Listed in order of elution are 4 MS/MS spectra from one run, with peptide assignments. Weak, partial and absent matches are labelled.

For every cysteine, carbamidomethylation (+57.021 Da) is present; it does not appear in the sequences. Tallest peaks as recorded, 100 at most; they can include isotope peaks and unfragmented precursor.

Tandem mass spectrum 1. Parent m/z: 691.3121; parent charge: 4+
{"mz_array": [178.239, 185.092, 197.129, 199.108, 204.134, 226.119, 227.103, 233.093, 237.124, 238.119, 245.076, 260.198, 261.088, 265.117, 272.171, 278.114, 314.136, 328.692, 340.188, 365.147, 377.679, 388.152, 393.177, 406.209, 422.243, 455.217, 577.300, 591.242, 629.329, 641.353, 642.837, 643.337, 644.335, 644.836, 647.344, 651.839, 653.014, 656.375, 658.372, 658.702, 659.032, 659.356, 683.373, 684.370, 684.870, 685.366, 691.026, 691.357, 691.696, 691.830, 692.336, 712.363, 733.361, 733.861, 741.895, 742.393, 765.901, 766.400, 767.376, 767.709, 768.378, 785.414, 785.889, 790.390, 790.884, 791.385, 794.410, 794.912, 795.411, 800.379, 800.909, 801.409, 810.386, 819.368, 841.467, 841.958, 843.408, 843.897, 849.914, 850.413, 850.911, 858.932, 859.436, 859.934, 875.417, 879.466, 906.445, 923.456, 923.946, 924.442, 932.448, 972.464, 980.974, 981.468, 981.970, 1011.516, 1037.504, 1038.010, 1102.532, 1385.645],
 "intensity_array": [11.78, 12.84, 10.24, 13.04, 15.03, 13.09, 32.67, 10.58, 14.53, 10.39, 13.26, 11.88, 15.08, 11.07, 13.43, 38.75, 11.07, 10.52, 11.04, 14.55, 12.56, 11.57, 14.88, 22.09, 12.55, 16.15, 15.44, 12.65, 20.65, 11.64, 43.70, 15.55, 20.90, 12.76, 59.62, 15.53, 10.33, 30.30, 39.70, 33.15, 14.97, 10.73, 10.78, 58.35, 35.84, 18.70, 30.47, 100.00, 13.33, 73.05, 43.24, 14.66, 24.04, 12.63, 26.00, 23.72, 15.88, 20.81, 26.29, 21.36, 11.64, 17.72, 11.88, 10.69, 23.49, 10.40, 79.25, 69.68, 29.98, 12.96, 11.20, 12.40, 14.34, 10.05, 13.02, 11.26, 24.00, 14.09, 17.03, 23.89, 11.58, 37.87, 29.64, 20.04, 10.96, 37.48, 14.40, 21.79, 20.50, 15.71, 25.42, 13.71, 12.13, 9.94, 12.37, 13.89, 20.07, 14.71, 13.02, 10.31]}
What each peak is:
204.13	y2
377.68	y7^2
733.36	y13^2
843.41	y15^2
278.11	b2
365.15	b3
591.24	b5
656.38	y7-H3PO4
328.69	y7-H3PO4^2
785.41	y8-H3PO4
1011.52	y10-H3PO4
684.37	y13-H3PO4^2
765.90	y14-H3PO4^2
794.41	y15-H3PO4^2
858.93	y16-H3PO4^2
923.46	y17-H3PO4^2
980.97	y18-H3PO4^2
1037.50	y19-H3PO4^2
261.09	b2-NH3
314.14	int(SPE)
340.19	int(PEL)
455.22	int(PELD)
684.87	y13-H3PO4^2 13C
685.37	y13-H3PO4^2 13C2
733.86	y13^2 13C
766.40	y14-H3PO4^2 13C
794.91	y15-H3PO4^2 13C
795.41	y15-H3PO4^2 13C2
859.44	y16-H3PO4^2 13C
859.93	y16-H3PO4^2 13C2
981.47	y18-H3PO4^2 13C
981.97	y18-H3PO4^2 13C2
1038.01	y19-H3PO4^2 13C
ID: YNSPELDEEGYSIRPEEPGS[Phospho]TKGK (confidence 0.90); or YNSPELDEEGYSIRPEEPGST[Phospho]KGK (confidence 0.05)
These differ only in where the modification sits.
Protein's organism: Mus musculus | Neutral mass: 2761.219 Da

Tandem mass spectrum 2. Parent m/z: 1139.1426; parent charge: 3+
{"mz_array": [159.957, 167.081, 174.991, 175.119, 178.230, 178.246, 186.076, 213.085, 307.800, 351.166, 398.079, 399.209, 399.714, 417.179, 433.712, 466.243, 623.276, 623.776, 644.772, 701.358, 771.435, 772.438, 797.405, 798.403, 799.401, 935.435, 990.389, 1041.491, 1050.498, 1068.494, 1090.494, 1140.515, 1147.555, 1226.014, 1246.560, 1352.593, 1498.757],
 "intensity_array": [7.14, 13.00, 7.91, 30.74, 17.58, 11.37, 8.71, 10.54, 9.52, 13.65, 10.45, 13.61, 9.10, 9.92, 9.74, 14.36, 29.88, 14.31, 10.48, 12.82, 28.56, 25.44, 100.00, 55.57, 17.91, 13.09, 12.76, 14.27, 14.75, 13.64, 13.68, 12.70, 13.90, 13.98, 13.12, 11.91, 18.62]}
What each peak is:
175.12	y1
466.24	y3
797.41	y6
399.21	y6^2
623.28	y10^2
990.39	b8
1147.56	y10-H3PO4
417.18	int(SPTM)
399.71	y6^2 13C
623.78	y10^2 13C
798.40	y6 13C
799.40	y6 13C2
ID: MDNEDKQETQSPTMSPLAS[Phospho]PPSS[Phospho]PPHYQR (confidence 0.30); or MDNEDKQETQS[Phospho]PTMSPLASPPSS[Phospho]PPHYQR (confidence 0.25); or MDNEDKQETQSPTMS[Phospho]PLASPPSS[Phospho]PPHYQR (confidence 0.20)
These differ only in where the modification sits.
Neutral mass: 3414.406 Da

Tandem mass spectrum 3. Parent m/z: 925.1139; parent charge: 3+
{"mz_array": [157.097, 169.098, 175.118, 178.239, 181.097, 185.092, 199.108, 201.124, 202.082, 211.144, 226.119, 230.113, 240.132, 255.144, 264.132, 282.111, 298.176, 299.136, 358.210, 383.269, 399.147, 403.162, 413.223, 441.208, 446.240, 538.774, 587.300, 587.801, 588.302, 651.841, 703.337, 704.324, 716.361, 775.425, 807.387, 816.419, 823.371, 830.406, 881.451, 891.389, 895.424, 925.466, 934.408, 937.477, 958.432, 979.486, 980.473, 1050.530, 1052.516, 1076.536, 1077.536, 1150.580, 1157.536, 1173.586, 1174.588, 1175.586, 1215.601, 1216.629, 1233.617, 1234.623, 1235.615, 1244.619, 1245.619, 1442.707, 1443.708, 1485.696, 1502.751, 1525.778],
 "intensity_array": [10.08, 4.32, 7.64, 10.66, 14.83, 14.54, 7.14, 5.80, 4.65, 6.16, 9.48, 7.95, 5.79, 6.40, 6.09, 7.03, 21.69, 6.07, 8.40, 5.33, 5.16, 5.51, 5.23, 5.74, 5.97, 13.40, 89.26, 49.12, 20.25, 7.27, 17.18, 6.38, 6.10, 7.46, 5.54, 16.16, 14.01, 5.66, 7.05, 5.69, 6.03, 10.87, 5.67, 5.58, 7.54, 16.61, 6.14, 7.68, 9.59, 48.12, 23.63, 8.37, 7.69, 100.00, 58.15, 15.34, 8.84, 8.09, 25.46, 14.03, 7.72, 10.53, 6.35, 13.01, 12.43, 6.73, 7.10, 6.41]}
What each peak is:
175.12	y1
446.24	y4
703.34	y6
816.42	y7
979.49	y8
1076.54	y9
538.77	y9^2
1173.59	y10
587.30	y10^2
1244.62	y11
1442.71	y13
185.09	b2
298.18	b3
937.48	b10
1150.58	b12
255.14	y2-NH3
1525.78	y14-H3PO4
1233.62	b13-H3PO4
716.36	b15-H3PO4^2
1502.75	b16-H3PO4
157.10	a2
169.10	int(AP)
181.10	int(PT-H2O)
199.11	int(PT)
201.12	int(LS)
211.14	int(PL)
587.80	y10^2 13C
588.30	y10^2 13C2
1077.54	y9 13C
1174.59	y10 13C
1175.59	y10 13C2
1234.62	b13-H3PO4 13C
1245.62	y11 13C
1443.71	y13 13C
ID: SPLLSASHSGNVT[Phospho]PTAPPYLQESSPR (confidence 0.95)
Protein's organism: Mus musculus | Neutral mass: 2772.320 Da

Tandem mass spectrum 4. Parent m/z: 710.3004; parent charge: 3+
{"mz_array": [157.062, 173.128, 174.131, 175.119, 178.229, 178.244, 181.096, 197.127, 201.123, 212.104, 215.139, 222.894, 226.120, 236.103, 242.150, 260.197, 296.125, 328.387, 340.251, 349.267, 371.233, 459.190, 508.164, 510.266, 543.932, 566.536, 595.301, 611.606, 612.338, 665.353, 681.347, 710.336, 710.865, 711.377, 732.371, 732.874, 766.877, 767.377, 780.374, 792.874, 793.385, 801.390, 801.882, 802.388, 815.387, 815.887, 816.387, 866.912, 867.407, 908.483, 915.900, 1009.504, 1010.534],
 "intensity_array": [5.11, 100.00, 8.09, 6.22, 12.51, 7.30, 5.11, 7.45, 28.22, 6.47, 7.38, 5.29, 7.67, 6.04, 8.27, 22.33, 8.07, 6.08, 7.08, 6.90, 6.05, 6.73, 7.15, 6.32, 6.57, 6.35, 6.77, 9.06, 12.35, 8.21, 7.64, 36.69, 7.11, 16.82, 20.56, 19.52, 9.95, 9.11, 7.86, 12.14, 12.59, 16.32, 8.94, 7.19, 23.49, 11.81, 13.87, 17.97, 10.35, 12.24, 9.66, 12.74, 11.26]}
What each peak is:
260.20	y2
665.35	y5
780.37	y6
908.48	y7
1009.50	y8
732.37	y12^2
201.12	b2
371.23	y3-H2O
766.88	y13-H3PO4^2
915.90	y15-H3PO4^2
173.13	a2
197.13	int(LT-H2O)
215.14	int(LT)
174.13	a2 13C
732.87	y12^2 13C
767.38	y13-H3PO4^2 13C
ID: SLMS[Phospho]S[Phospho]PEDLTKDFEELK (confidence 0.98)
Protein's organism: Mus musculus | Neutral mass: 2127.879 Da

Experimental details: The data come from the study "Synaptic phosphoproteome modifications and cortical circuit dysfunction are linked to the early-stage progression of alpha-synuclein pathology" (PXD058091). The sample comes from Mus musculus. Experimental condition: strain: C57; material: sensorimotor cortex homogenate; treatment: monomeric alpha-synuclein (control); time: 3 months post-injection; extract: phosphopeptide enrichment (PolyMAC). Proteins were subjected to digestion with trypsin. The instrument in this experiment was Orbitrap Fusion Lumos; ions were fragmented by HCD.